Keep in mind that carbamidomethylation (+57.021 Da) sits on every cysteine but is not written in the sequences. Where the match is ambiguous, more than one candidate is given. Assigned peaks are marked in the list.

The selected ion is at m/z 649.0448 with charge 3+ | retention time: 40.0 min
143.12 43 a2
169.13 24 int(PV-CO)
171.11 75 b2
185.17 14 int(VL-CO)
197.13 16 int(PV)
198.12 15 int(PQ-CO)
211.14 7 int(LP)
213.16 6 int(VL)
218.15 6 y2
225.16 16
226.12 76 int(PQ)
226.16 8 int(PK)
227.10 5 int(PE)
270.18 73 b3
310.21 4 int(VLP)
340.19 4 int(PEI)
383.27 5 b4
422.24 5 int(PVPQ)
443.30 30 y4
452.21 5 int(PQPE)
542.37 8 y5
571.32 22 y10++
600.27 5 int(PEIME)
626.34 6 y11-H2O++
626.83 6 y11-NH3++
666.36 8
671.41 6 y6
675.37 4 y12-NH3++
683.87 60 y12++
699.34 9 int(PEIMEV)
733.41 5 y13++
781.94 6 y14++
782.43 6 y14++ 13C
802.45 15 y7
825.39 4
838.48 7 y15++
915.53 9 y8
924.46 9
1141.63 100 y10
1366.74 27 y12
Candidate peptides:
1) AVVLPVPQPEIMEVPKAK [confident]
Error: +0.4 ppm
Intensity explained: 95%
Bond coverage: 12 of 17
Source protein: Beta-casein (CSN2, P05814)
Residues: 88-105
Precursor neutral mass: 1944.113 Da

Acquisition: The biological material was derived from Homo sapiens. Conditions of this sample: material: breast milk. Tandem mass spectra were obtained by HCD.